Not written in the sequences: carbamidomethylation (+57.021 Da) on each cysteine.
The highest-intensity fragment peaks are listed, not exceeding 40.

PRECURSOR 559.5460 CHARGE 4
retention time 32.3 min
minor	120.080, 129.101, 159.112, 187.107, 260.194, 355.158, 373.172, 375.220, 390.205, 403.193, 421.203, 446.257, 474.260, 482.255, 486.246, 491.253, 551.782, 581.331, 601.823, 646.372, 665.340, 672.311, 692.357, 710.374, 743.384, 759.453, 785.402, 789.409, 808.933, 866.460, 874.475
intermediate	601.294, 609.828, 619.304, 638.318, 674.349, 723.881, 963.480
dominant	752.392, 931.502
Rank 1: KYEPTIGVEVRPLDFTTNR (confidence 99%)
Mods: none
Molecular formula: C100H159N27O31
Calculated monoisotopic mass: 2234.1695 Da
Mass error: -6.5 ppm
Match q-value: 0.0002
Neutral mass: 2234.155 Da
Stretches of unproven order: K1-E3, P4-T5, V10-R11, P12-D14, T17-R19
Annotation: immonium F = 120.080, y3 = 390.205, b3-H2O = 403.193, b3 = 421.203, y4 = 491.253, y9-NH3²⁺ = 551.782, b5-H2O = 601.294, y10²⁺ = 609.828, b5 = 619.304, y5 = 638.318, y11-H2O²⁺ = 665.340, y11²⁺ = 674.349, y12²⁺ = 723.881, y13-H2O²⁺ = 743.384, y13²⁺ = 752.392, b7 = 789.409, y14²⁺ = 808.933, y8 = 963.480
Further peaks fit a co-eluting peptide: SVGDLSIADLK (2+), giving b2 = 187.107, y2 = 260.194, y3 = 375.220, y4 = 446.257, y6 = 646.372, y7 = 759.453, y8 = 874.475, y9 = 931.502

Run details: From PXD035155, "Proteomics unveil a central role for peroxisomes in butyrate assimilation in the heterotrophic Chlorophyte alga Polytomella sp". This sample is of Polytomella sp. SAG 198.80 origin. Conditions of this sample: strain: SAG 198.80; material: cells; medium: HAP medium with acetate (1 gC/L); time: exponential growth phase. Proteins were digested with trypsin. The instrument used was Q Exactive HF.